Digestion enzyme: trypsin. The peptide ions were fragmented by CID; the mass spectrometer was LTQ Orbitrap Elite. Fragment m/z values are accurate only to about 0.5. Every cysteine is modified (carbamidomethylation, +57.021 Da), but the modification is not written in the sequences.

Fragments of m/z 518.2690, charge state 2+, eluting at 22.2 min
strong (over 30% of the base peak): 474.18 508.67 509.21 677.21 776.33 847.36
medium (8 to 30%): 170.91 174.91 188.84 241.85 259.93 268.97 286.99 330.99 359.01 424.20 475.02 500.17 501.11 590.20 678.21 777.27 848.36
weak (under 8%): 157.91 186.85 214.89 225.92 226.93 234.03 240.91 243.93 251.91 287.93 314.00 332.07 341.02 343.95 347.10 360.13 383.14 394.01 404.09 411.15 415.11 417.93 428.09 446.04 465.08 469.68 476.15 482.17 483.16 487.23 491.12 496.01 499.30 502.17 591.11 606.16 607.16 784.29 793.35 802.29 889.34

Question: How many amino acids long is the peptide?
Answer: The peptide has 11 residues.

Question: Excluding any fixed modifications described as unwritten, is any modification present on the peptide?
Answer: No, none to report.

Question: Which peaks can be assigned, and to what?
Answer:
- parent-H2O^2, 509.21
- y7, 677.21
- y9, 847.36
- y8, 776.33
- b3-H2O, 241.85
- b4, 359.01
- y9 13C, 848.36
- y7 13C, 678.21
- a4, 330.99
- y6, 590.20
- y8 13C, 777.27
- b3, 259.93
- b2, 188.84
- y9^2, 424.20
- b2-H2O, 170.91
- y4, 404.09
- b9, 802.29
- y2, 234.03
- b5, 446.04
- b10, 889.34
- b4 13C, 360.13
- b4-H2O, 341.02
- b5-H2O, 428.09
- y3, 347.10
- b9-H2O, 784.29
- y6 13C, 591.11

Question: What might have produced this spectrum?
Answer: STAVSDAGLSK, firm

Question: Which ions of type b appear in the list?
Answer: b2, b3, b4, b5, b9 and b10.